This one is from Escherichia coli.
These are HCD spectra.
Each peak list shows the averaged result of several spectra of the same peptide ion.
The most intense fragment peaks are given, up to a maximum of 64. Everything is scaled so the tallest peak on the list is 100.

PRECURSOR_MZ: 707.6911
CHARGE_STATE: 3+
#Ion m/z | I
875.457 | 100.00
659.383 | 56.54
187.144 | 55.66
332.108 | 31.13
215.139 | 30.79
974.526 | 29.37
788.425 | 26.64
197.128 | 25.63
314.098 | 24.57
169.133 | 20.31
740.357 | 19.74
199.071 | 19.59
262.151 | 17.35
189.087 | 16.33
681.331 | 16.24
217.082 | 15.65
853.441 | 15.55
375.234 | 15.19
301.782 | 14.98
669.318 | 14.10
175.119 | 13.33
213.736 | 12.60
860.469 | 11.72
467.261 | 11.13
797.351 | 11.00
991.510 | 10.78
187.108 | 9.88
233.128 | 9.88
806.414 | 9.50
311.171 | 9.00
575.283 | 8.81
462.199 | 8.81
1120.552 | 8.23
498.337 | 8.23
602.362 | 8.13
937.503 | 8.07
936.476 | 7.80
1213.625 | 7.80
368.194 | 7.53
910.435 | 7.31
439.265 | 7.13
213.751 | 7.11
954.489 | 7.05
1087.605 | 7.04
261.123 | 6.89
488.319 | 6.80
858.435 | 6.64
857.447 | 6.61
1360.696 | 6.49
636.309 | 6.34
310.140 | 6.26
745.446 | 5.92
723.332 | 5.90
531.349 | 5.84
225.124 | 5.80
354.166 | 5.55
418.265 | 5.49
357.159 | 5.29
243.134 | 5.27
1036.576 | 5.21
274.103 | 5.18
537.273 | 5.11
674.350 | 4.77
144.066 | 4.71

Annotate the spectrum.
y1 +R	175.12
y2 +S	262.15
y3 +L	375.23
y4 +L	488.32
y5 +N	602.36
y6 +G	659.38
y7 +E	788.43
y8 +S	875.46
y9 +V	974.53
y10 +L	1087.61
y18+++	636.31
b2 +TL	215.14
y8-H2O	857.45
y8-NH3	858.44
b2-H2O	197.13
b10-H3PO4	936.48
a2	187.14
int(VS)	187.11
int(SE-CO)	189.09
int(SE-H2O)	199.07
int(SE)	217.08
int(SEG)	274.10
int(PVN)	311.17
int(PVNG)	368.19
int(PVNGV)	467.26

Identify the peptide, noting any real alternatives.
TLPVNGVS[+79.9663]DALVSEGNLLSR - 85% or T[+79.9663]LPVNGVSDALVSEGNLLSR - 10%
Localization is not certain.